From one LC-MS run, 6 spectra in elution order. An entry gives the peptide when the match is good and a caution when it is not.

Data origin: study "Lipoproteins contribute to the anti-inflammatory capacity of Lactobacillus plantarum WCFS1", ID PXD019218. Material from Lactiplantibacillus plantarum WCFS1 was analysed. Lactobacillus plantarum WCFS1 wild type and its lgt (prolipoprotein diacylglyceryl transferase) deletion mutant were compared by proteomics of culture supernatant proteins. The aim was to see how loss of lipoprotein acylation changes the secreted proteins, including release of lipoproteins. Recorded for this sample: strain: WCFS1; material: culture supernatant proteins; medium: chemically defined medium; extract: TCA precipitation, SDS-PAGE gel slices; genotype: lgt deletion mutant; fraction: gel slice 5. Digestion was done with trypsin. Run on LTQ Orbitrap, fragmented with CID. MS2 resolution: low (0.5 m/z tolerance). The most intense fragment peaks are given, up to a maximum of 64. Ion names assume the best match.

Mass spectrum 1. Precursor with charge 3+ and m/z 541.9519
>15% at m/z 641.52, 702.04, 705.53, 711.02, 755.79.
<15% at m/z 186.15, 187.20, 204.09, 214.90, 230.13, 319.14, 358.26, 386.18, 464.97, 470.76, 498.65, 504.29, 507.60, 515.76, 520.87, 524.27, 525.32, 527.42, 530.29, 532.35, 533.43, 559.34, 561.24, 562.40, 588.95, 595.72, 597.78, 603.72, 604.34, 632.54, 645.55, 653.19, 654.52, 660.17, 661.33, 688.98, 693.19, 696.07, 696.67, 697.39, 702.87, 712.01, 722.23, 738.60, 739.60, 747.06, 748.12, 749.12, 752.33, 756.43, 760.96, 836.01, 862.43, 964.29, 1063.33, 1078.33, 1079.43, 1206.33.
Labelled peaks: 186.15 (y2-H2O), 204.09 (y2), 470.76 (y12+++), 504.29 (y13+++), 533.43 (y9++), 561.24 (y5), 562.40 (y5 isotope), 597.78 (y10++), 641.52 (y11++), 660.17 (y6), 661.33 (y6 isotope), 696.67 (y12-H2O++ or y12-NH3++), 702.04 (b12-H2O++), 705.53 (y12++), 711.02 (b12++), 722.23 (b6), 755.79 (y13++)
Candidates, best first:
- ITKSEYNQVNKN(deam)GK	confident
Theoretical neutral mass: 1622.8264 Da
Mass error: +4.6 ppm
Backbone bonds with an ion: 9 of 13
Precursor neutral mass: 1622.834 Da

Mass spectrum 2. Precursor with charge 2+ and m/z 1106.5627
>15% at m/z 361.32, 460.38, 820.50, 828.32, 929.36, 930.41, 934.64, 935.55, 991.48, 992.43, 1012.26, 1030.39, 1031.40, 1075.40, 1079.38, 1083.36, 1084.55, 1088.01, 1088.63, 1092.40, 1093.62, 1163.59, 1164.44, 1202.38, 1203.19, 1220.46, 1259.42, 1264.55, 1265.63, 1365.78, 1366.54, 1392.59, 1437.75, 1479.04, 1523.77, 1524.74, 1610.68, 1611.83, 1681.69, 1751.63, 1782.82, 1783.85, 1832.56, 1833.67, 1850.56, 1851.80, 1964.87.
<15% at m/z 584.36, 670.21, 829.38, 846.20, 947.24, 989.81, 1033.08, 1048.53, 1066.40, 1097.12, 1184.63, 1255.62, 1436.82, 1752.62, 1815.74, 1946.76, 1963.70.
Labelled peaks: 361.32 (y3), 460.38 (y4), 584.36 (b7-NH3), 670.21 (b8-H2O), 820.50 (y8), 828.32 (b10-H2O), 846.20 (b10), 929.36 (b11-H2O), 934.64 (y9), 947.24 (b11), 991.48 (y10), 1030.39 (b12-H2O), 1048.53 (b12), 1075.40 (y11-NH3), 1092.40 (y11), 1097.12 (prec-H2O++), 1163.59 (y12), 1164.44 (y12 isotope), 1220.46 (b14), 1259.42 (b15-H2O), 1264.55 (y13), 1365.78 (y14), 1436.82 (y15), 1523.77 (y16), 1524.74 (y16 isotope), 1610.68 (y17), 1611.83 (y17 isotope), 1681.69 (y18), 1751.63 (b20), 1752.62 (b20 isotope), 1782.82 (y19), 1946.76 (b22-NH3), 1963.70 (b22), 1964.87 (b22 isotope)
Candidates, best first:
- NTGGVTASSATTATGNSTTAVLTK selected as M+1	tentative
- NTGGVTASSATTATGN(deam)STTAVLTK	tentative
The extra dalton could be deamidation or an isotope peak.
Precursor neutral mass: 2211.111 Da (M+1 peak)

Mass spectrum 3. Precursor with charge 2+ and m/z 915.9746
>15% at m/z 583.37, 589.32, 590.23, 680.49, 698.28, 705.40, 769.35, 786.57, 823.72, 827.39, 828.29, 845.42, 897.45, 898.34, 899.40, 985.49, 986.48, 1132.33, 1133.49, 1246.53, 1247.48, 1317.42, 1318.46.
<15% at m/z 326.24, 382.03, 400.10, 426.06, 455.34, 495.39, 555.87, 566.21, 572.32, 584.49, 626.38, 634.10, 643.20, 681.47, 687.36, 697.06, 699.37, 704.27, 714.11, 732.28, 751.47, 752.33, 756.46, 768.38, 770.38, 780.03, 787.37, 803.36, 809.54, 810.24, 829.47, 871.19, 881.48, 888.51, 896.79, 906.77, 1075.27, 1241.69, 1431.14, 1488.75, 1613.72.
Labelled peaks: 382.03 (b5-H2O), 400.10 (b5), 495.39 (b6-H2O), 566.21 (b7-H2O), 572.32 (y5-H2O), 590.23 (y5), 680.49 (b8-H2O), 681.47 (b8-H2O isotope), 687.36 (y6-H2O), 698.28 (b8), 699.37 (b8 isotope), 705.40 (y6), 823.72 (y16++), 827.39 (b9-H2O), 828.29 (b9-NH3), 829.47 (b9-NH3 isotope), 845.42 (b9), 888.51 (a10), 898.34 (b10-H2O or y8-NH3), 906.77 (prec-H2O++), 986.48 (y9), 1133.49 (y10), 1241.69 (b13), 1247.48 (y11), 1318.46 (y12), 1488.75 (y14), 1613.72 (b16)
Candidates, best first:
- IASAGIANFAPLDEQN(deam)AK	leaning
- IASAGIANFAPLDEQ(deam)NAK	doubtful
Positional isomers that this scan does not fully resolve.
Precursor neutral mass: 1829.935 Da

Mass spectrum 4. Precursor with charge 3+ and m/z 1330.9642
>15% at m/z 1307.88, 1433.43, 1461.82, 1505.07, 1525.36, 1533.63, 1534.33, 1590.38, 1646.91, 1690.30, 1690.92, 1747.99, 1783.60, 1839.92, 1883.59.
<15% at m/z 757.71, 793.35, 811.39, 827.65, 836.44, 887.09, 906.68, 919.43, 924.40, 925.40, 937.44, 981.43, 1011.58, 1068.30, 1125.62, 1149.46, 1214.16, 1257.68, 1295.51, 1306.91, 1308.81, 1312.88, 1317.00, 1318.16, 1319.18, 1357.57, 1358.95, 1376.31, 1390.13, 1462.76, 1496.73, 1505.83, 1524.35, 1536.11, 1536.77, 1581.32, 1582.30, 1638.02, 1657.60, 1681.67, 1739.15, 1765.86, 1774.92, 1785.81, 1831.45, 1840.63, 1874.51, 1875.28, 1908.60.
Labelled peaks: 793.35 (b8-H2O), 811.39 (b8), 836.44 (y16++), 887.09 (y17++), 919.43 (y9), 924.40 (b9), 925.40 (b9 isotope), 937.44 (y18++), 981.43 (b10), 1068.30 (y20++), 1125.62 (b12), 1149.46 (y21++), 1214.16 (y22++), 1257.68 (y23++), 1317.00 (b25++), 1357.57 (y13), 1433.43 (y26++), 1461.82 (y27++), 1505.07 (y28++), 1533.63 (y29++), 1536.11 (b29++), 1581.32 (y30-H2O++), 1590.38 (y30++), 1646.91 (y31++), 1657.60 (b32++), 1690.30 (y32++), 1747.99 (y33++), 1783.60 (y34++), 1785.81 (b34++), 1839.92 (y35++), 1874.51 (y36-H2O++), 1883.59 (y36++), 1908.60 (b37++)
Candidates, best first:
- SHSIADSLLGSGSYTSEYNFTTGTRPQNVGANQEGGMR selected as M+1	confident
Theoretical neutral mass: 3988.8246 Da
Backbone bonds with an ion: 23 of 37
Precursor neutral mass: 3989.871 Da (M+1 peak)

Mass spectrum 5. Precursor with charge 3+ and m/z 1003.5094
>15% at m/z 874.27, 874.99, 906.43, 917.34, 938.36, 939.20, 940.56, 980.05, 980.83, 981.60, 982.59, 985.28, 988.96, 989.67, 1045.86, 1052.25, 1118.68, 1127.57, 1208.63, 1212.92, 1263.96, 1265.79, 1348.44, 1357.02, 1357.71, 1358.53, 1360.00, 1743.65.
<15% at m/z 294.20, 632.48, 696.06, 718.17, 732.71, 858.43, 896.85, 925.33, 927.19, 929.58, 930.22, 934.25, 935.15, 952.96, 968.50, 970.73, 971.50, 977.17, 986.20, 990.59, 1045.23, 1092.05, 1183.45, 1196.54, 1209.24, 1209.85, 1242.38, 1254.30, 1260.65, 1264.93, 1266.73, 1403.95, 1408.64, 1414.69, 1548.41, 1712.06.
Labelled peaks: 294.20 (y2), 874.99 (y15++), 917.34 (b7), 939.20 (y16++), 940.56 (y23+++), 989.67 (y17++), 1045.86 (y18++), 1118.68 (y19-H2O++ or b19++), 1127.57 (y19++), 1183.45 (b20++), 1209.24 (y20++), 1357.71 (b23++), 1360.00 (y22++), 1743.65 (b14)
Candidates, best first:
- TSTWDYYITKPSWNPN(deam)APLKFSDFK selected as M+1	tentative
- TSTWDYYITKPSWN(deam)PNAPLKFSDFK selected as M+1	doubtful
- TSTWDYYITKPSWNPNAPLKFSDFK selected as M+2	doubtful
The extra dalton could be deamidation or an isotope peak.
Precursor neutral mass: 3007.506 Da (M+1 peak)

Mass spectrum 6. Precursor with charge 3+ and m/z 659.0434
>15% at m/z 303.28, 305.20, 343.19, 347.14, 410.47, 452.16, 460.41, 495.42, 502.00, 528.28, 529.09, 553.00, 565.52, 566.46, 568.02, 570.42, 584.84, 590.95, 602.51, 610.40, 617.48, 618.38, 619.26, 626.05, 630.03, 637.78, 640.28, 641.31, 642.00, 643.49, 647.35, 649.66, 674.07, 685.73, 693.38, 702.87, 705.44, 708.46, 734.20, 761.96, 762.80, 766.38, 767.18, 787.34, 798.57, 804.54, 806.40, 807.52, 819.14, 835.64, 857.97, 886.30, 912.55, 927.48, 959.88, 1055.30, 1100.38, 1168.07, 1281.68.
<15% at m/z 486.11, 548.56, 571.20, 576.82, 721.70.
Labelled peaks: 305.20 (y3), 343.19 (b4), 347.14 (y6++), 452.16 (y4), 460.41 (y8++), 528.28 (b10++), 584.84 (b11++), 641.31 (b12++), 693.38 (y6), 702.87 (y12++), 705.44 (b13++), 761.96 (b14++), 806.40 (y7), 807.52 (y7 isotope), 835.64 (b15++), 927.48 (b9), 1281.68 (b12)
Candidates, best first:
- AGITNLTQQQLIQIFTGK selected as M+1	confident
Theoretical neutral mass: 1973.0946 Da
Backbone bonds with an ion: 9 of 17
Precursor neutral mass: 1974.108 Da (M+1 peak)